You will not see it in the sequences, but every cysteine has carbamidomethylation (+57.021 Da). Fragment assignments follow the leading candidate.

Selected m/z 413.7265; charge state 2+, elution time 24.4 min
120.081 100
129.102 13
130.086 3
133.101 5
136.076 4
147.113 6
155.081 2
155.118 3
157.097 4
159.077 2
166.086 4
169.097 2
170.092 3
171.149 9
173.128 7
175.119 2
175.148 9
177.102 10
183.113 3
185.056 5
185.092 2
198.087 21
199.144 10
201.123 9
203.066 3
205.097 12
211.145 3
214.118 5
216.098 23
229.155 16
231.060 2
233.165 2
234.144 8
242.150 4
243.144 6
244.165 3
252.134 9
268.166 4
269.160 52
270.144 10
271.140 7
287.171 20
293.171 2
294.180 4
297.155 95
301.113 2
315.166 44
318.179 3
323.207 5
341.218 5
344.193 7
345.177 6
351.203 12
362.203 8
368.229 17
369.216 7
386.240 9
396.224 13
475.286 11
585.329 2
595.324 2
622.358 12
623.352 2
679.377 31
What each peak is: y1+ +K at 147.113, y2+ +S at 234.144, y3+ +Q at 362.203, y4+ +I at 475.286, y5+ +F at 622.358, y6+ +G at 679.377, b2+ +FG at 205.097, y1-H2O+ at 129.102, y1-NH3+ at 130.086, y3-H2O+ at 344.193, y3-NH3+ at 345.177, a2+ at 177.102, int GFI at 318.179, immonium F at 120.081
Top hit: FGFIQSK
Chance of being right: 99%
Alternative assignments: none close
Molecular formula: C40H59N9O10
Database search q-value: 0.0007
Protein: Peroxidasin-like (PXDN, A0A2B4RWE6)
Protein positions: 749-755
Species: Stylophora pistillata

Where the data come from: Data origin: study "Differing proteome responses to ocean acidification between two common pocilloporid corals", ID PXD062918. The sample was sourced from Stylophora pistillata. Recorded for this sample: material: whole body tissue; treatment: seawater pCO2 ~480 ppm (control); time: 62 days; medium: seawater at 28 C; method: Q Exactive HF, label-free. Protein digestion was performed with trypsin. Spectra were acquired by HCD fragmentation.